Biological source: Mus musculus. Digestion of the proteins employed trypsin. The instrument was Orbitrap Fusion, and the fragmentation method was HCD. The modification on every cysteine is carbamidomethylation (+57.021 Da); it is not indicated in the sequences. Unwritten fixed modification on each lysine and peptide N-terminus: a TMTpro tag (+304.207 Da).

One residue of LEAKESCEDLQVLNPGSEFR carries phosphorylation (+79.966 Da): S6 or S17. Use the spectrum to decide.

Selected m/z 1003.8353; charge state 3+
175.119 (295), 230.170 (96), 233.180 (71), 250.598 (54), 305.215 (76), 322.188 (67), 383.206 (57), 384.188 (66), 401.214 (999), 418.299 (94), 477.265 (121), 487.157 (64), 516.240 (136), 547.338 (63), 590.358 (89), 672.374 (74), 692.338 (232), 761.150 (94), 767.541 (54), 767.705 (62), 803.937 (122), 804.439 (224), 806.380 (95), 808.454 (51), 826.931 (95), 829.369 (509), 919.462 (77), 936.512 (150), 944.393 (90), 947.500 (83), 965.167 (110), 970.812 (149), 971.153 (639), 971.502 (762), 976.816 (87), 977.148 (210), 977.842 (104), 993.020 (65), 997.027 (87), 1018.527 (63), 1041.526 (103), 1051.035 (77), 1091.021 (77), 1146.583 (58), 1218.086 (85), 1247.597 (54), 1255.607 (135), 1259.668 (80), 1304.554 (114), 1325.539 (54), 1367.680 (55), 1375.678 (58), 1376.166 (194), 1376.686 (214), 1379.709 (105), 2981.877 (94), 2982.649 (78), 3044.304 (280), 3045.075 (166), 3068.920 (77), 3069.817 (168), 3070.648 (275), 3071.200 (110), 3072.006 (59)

What is seen for y6 at 692.338, y7 at 806.380 and y11 at 1259.668 fits S6 and does not fit S17. S6 is the modified position, so the peptide reads LEAKES(+79.97)CEDLQVLNPGSEFR.

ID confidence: secure
Annotation: 175.119 [y1], 305.215 [intact tag], 322.188 [y2], 418.299 [b1], 547.338 [b2], 590.358 [b5^2], 692.338 [y6], 806.380 [y7], 826.931 [b9-H3PO4^2], 919.462 [y8], 947.500 [b11-H3PO4^2], 997.027 [b12-H3PO4^2], 1018.527 [y9], 1146.583 [y10], 1247.597 [y19-H3PO4^2], 1259.668 [y11]